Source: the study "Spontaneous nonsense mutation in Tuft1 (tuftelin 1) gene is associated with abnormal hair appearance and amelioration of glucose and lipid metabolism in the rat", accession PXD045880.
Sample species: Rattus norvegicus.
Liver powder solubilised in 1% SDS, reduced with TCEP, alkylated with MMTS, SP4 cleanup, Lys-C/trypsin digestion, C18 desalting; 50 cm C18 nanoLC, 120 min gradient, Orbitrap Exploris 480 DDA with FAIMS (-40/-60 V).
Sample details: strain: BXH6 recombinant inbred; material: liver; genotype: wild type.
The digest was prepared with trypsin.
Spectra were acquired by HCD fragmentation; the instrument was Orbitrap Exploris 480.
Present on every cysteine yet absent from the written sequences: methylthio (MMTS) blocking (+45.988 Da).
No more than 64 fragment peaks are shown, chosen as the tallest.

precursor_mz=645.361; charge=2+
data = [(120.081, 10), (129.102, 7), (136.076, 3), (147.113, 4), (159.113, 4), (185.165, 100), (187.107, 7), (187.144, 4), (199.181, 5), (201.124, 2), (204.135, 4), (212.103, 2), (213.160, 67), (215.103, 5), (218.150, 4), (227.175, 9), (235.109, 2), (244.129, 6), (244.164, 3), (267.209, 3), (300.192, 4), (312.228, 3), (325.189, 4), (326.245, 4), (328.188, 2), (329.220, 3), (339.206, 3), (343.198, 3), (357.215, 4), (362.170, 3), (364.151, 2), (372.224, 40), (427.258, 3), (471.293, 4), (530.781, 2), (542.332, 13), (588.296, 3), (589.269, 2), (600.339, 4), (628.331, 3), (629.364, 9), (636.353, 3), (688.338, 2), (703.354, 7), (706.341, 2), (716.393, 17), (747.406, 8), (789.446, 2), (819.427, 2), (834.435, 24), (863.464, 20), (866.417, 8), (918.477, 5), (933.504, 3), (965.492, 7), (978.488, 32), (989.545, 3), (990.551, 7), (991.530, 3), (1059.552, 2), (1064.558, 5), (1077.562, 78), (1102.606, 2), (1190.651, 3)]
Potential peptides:
#1 VLSGVSFEVPAGK	99%
Bonds covered: 11 of 12 | From protein: Iron-sulfur clusters transporter ABCB7, mitochondrial (Abcb7, Q704E8) | Species: Rattus norvegicus | Precursor neutral mass: 1288.707 Da | Order not shown by the fragments: P10-A11
Assignments:
147.113  y1
204.135  y2
372.224  y4
471.293  y5
600.339  y6
747.406  y7
834.435  y8
933.504  y9
1077.562  y11
1190.651  y12
213.160  b2
300.192  b3
357.215  b4
819.427  b8
129.102  y1-H2O
187.107  y2-NH3
1059.552  y11-H2O
339.206  b4-H2O
185.165  a2
329.220  a4
636.353  precursor-H2O++
201.124  internal LS
235.109  internal SF
244.129  internal SGV
325.189  internal VPAG
364.151  internal SFE
120.081  immonium F